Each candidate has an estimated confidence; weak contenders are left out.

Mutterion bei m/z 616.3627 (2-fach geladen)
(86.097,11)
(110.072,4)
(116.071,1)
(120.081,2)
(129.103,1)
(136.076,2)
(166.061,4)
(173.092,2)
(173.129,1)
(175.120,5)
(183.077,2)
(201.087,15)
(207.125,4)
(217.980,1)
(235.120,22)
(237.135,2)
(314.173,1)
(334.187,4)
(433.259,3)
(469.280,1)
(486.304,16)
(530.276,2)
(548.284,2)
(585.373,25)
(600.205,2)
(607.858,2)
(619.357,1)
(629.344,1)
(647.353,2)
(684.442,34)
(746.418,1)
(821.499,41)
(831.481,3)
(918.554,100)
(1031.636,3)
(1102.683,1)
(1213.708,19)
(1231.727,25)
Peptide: EALPHVVPTLR
ID confidence: 0.99
Modifications: none | Calculated monoisotopic mass: 1230.7085 Da | Bond coverage: 8 of 10 | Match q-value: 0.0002 | Protein match: Dynein axonemal assembly factor 5 (DNAAF5, Q86Y56) | Position in protein: 600-610 | Taxon: Homo sapiens
Assignments: [(175.120, "y1 +R"), (486.304, "y4 +PTL"), (585.373, "y5 +V"), (684.442, "y6 +V"), (821.499, "y7 +H"), (918.554, "y8 +P"), (1031.636, "y9 +L"), (1102.683, "y10 +A"), (201.087, "b2 +EA"), (314.173, "b3 +L"), (548.284, "b5 +PH"), (647.353, "b6 +V"), (746.418, "b7 +V"), (469.280, "y4-NH3"), (183.077, "b2-H2O"), (530.276, "b5-H2O"), (629.344, "b6-H2O"), (173.092, "a2"), (619.357, "a6"), (207.125, "int(PH-CO)"), (235.120, "int(PH)"), (237.135, "int(HV)"), (334.187, "int(PHV)"), (433.259, "int(PHVV)"), (86.097, "imm L/I"), (110.072, "imm H")]

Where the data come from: Sample: Homo sapiens. Digestion protocol: none (no protease). Instrument = orbitrap.